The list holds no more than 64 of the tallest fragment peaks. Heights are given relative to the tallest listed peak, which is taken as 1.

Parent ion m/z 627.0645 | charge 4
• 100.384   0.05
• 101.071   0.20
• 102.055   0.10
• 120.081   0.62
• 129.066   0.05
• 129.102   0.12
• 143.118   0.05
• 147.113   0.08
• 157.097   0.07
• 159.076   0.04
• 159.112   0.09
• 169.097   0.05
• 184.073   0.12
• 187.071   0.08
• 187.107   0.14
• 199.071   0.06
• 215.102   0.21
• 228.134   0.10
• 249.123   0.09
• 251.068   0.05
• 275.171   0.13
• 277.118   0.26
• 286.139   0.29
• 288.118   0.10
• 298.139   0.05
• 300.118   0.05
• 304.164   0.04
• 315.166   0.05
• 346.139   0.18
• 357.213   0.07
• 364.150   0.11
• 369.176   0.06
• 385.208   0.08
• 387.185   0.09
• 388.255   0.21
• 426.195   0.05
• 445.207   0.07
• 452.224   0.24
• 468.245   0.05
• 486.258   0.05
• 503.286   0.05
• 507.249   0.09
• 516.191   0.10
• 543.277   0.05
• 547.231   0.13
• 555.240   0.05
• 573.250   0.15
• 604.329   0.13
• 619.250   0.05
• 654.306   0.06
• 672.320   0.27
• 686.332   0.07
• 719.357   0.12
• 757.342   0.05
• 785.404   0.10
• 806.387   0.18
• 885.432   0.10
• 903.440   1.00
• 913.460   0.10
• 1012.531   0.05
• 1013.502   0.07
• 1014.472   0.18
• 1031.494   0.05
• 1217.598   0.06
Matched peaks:
ion	m/z
y1 +K	147.113
y3 +GA	275.171
y4 +L	388.255
y5 +D	503.286
y6 +T	604.329
y7 +D	719.357
y8 +S	806.387
y9 +P	903.440
y9^2+	452.224
y10 +Q	1031.494
y12 +SV	1217.598
b2 +VD	215.102
b3 +A	286.139
b4 +V	385.208
b5 +T	486.258
b6 +G	543.277
b7 +E	672.320
b8 +I	785.404
b10 +AG	913.460
b11 +V	1012.531
y1-H2O	129.102
y9-H2O	885.432
y10-NH3	1014.472
y10-H2O^2+	507.249
b5-H2O	468.245
b7-H2O	654.306
a2	187.107
a4	357.213
internal-AG	129.066
internal-GV	157.097
internal-TG	159.076
internal-DA	187.071
internal-VQ	228.134
internal-FE-CO	249.123
internal-FE	277.118
internal-TGE	288.118
internal-PSD	300.118
internal-GVF	304.164
internal-SVQ	315.166
internal-FES-H2O	346.139
internal-FES	364.150
internal-DAVT	387.185
internal-PSDTD	516.191
Imm-Q	101.071
Imm-E	102.055
Imm-F	120.081
Likeliest peptide: VDAVTGEIAGVFESVQPSDTDLGAK (99%)
PTMs: none | Backbone bonds with an ion: 19 of 24 | Protein: 33kDa oxygen evolving protein of photosystem II (D9Q98_002581, A0A9D4TTL9) | Residues: 257-281 | Measured neutral mass: 2504.229 Da

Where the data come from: The sample under study is from Chlorella vulgaris. The sample: material: whole cells; treatment: spark discharge; extract: pellet; time: directly processed. The protein sample was treated with trypsin for digestion. Instrument = Q Exactive; fragmentation = HCD.